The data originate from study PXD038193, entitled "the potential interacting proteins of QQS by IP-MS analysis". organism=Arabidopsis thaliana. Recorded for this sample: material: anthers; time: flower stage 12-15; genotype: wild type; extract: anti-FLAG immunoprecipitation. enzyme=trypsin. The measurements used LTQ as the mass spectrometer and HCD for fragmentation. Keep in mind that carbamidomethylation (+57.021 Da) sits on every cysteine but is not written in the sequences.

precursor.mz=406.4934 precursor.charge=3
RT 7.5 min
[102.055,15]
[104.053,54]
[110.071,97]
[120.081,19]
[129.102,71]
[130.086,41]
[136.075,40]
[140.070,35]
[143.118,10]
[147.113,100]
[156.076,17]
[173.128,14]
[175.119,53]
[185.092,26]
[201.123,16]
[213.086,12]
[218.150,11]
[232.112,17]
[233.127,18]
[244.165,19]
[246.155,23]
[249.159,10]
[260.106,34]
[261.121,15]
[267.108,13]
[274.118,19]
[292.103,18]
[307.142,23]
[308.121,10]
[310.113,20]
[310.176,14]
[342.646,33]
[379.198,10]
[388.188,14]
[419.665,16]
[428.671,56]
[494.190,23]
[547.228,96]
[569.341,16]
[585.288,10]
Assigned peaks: 175.119 -> y(1)+ +R; 547.228 -> y(4)+ +PCD; 274.118 -> y(4)++; 342.646 -> y(5)++ +H; 428.671 -> y(7)++ +GD; 494.190 -> y(8)++ +M; 419.665 -> y(7)-H2O++; 213.086 -> b(2)-H2O+; 102.055 -> a(1)+; 310.113 -> int. GDH; 104.053 -> immonium M; 110.071 -> immonium H
Top candidate: ETMGDHPCDR 99%
Molecular formula: C46H72N16O19S2
Explained intensity: 43%
Bonds covered: 5 of 9
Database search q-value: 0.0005
Order taken from the database: E1-T2, G4-D5, P7-D9